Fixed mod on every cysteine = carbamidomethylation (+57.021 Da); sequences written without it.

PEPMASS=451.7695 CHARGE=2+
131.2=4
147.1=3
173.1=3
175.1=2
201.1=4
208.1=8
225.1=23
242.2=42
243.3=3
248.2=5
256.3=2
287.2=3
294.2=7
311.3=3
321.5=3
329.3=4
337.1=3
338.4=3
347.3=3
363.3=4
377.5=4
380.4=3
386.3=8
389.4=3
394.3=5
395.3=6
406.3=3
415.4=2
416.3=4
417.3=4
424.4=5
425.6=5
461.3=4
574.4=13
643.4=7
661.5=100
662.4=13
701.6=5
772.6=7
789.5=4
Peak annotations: 661.5 y6; 242.2 b2; 225.1 b2-NH3; 662.4 y6 iso1; 574.4 y5; 643.4 y6-H2O; 395.3 y7 2+; 424.4 b4-H2O; 248.2 y2; 461.3 y4; 789.5 y7; 147.1 y1; 311.3 b3-H2O; 347.3 y3
Top hit: LQSINVTK (almost certain, 99%)
Modified residues: none | Molecular formula: C39H71N11O13 | Monoisotopic mass: 901.5233 Da | Share of listed intensity explained: 68% | Cleavages seen: 7 of 7 | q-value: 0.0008 | Protein match: Carbamoyl phosphate synthase arginine-specific small chain (CPA1, P07258) | Residues: 396-403 | Organism: Saccharomyces cerevisiae | Order taken from the database: none

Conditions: organism=Saccharomyces cerevisiae. Conditions of this sample: material: cells; medium: synthetic complete medium (SILAC light/heavy); time: early logarithmic phase. The enzyme used for digestion was trypsin. Instrument: LTQ Orbitrap Velos, CID. Fragment masses are of low resolution, good to about 0.5 m/z.